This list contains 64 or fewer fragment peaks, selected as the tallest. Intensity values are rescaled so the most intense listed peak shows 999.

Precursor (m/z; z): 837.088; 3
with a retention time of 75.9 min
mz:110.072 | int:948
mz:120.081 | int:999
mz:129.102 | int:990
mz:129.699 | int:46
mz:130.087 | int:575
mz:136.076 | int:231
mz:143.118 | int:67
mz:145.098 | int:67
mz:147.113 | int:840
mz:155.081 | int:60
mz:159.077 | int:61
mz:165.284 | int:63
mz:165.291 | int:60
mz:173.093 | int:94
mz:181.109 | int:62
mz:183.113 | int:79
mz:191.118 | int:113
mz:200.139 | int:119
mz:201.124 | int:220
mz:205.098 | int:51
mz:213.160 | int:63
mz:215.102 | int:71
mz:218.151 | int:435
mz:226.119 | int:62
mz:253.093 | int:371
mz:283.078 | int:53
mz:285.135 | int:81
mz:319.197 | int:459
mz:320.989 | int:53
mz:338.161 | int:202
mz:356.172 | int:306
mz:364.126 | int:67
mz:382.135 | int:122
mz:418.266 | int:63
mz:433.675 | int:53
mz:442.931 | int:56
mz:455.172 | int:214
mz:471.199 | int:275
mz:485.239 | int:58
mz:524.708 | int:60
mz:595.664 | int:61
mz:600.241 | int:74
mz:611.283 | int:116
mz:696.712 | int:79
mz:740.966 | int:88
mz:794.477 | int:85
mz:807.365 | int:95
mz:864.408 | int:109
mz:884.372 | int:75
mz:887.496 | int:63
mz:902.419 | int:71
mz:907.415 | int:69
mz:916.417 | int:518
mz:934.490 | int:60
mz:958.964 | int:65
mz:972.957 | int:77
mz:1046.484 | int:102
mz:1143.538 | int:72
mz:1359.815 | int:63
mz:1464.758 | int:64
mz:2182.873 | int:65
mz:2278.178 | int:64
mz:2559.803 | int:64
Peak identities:
- 120.081: imm F
- 129.102: y1-H2O
- 110.072: imm H
- 147.113: y1
- 130.087: y1-NH3
- 916.417: b15++
- 319.197: y3
- 218.151: y2
- 253.093: internal HD
- 356.172: b3
- 471.199: b4
- 201.124: y2-NH3
- 338.161: b3-H2O
- 382.135: internal HDE
- 200.139: y2-H2O
- 191.118: a2
- 1046.484: b17++
- 173.093: internal TA
- 285.135: internal FH
- 972.957: b16++
- 884.372: b7
- 600.241: b5
- 907.415: b15-H2O++
- 145.098: internal TA-CO
- 364.126: internal HDE-H2O
- 418.266: y4
- 155.081: internal GP
- 205.098: internal FG
Best hit: AFHDEHFGPFFRTNQIFVTAK (0.99)
Modifications: none
Calculated monoisotopic mass: 2508.2339 Da
Backbone bonds with an ion: 10 of 20
From protein: NPC1-like intracellular cholesterol transporter 1 (Npc1l1, Q6T3U4)
Residues: 395-415
Protein's organism: Mus musculus
Residues the ladder does not order: A1-H3, H6-F7, G8-Q15

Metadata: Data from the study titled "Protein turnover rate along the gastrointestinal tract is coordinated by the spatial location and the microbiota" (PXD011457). Species sampled: Mus musculus. Sample details: fraction: SAX fraction pH 3. Proteolysis was carried out with trypsin. Ions fragmented via HCD.